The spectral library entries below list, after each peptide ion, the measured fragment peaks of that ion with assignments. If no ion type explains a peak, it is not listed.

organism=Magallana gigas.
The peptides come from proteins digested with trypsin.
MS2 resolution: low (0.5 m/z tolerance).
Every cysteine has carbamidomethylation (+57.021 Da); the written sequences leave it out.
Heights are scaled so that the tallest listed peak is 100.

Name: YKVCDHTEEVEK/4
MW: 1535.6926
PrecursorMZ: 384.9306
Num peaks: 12
136.06 9 Imm-Y
147.10 11 y1+
276.25 15 y2+ or b4++
375.40 53 y3+
402.28 11 b6++
452.55 100 b7++
458.78 93 y11+++
493.87 8 y8++
504.26 10 y4+
517.34 23 b8++
581.83 66 b9++
631.44 18 b10++
Certainty: near certain, 99%

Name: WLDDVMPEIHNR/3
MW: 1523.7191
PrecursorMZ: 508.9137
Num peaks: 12
272.20 12 a2+ or y2-NH3+
300.25 9 b2+
383.38 17 y6++
426.34 2 y3+
448.87 41 y7++
494.15 8 b8++
498.29 10 y8++
555.87 12 y9++
613.43 100 y10++
669.99 16 y11++
765.44 7 y6+
766.36 3 y6+ isotope
Certainty: near certain, 99%

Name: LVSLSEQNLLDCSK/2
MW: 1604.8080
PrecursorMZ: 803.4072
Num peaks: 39
300.31 11 b3+
394.28 31 y3+
395.38 11 y3+ isotope
509.22 99 y4+
510.23 21 y4+ isotope
597.43 19 y10++
622.29 66 y5+
623.39 17 y5+ isotope
653.90 18 y11++
697.54 100 y12++
735.34 38 y6+
736.44 16 y6+ isotope
739.48 15 b7-H2O+
747.04 19 y13++
757.52 16 b7+
758.63 9 b7+ isotope
794.60 64 parent-H2O++
849.45 61 y7+
850.45 22 y7+ isotope
871.49 10 b8+
966.51 10 b9-H2O+
967.61 14 b9-NH3+
977.50 34 y8+
978.50 19 y8+ isotope
984.64 30 b9+
1079.60 25 b10-H2O+
1097.51 31 b10+
1098.61 21 b10+ isotope
1106.48 49 y9+
1107.54 18 y9+ isotope
1175.57 10 y10-H2O+
1193.53 97 y10+
1194.54 51 y10+ isotope
1212.61 18 b11+
1213.66 13 b11+ isotope
1306.67 12 y11+
1307.59 10 y11+ isotope
1393.66 43 y12+
1394.66 22 y12+ isotope
Certainty: near certain, 99%

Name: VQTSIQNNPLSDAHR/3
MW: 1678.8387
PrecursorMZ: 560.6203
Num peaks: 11
228.16 7 b2+
498.34 4 y4+
511.37 19 b5-H2O+
521.77 8 y14-H2O+++
576.42 6 y10++
585.21 7 y5+
676.41 21 y12++
718.05 10 y13-H2O++
727.03 100 y13++
790.98 4 y14++
795.44 4 y7+
Certainty: near certain, 99%